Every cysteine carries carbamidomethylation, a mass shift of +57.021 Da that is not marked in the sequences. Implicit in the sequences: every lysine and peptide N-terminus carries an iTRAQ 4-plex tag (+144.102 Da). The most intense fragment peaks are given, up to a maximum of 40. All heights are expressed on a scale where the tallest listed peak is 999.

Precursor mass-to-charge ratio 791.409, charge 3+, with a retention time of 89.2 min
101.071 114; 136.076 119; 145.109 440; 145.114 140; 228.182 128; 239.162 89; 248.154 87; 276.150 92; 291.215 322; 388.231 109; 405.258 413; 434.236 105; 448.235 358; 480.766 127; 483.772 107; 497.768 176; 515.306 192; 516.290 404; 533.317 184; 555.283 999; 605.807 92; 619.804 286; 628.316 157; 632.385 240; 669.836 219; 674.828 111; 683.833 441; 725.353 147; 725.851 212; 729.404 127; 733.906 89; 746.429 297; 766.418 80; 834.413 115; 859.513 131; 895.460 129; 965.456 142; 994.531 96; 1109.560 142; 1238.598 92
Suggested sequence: MSMKEVDEQM[Oxidation]LNVQNK (near certain, 99%)
Formula: C90[13C]9H170N25[15N]3O32S3
Backbone bonds with an ion: 13 of 15
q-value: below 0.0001
Measured neutral mass: 2371.205 Da
Residues whose order the peaks leave open: S2-K4
Peaks accounted for: 555.283: b7^2+; 683.833: b9^2+; 145.109: cleaved tag; 405.258: y2; 516.290: y3-17; 448.235: b5^2+; 291.215: y1; 746.429: y5; 619.804: b8^2+; 632.385: y4; 515.306: y3-18; 533.317: y3; 497.768: b6^2+; 1109.560: b7; 859.513: y6; 895.460: b5; 729.404: y5-17; 101.071: immonium Q; 674.828: b9-18^2+; 388.231: y2-17; 994.531: b6; 276.150: b1; 1238.598: b8; 248.154: a1; 766.418: b4

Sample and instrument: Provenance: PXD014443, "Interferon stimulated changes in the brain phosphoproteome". Species sampled: Mus musculus. Sample details: material: primary astrocytes; extract: singly phosphorylated peptides; fraction: 2. The digest was prepared with trypsin. Acquired on Q Exactive.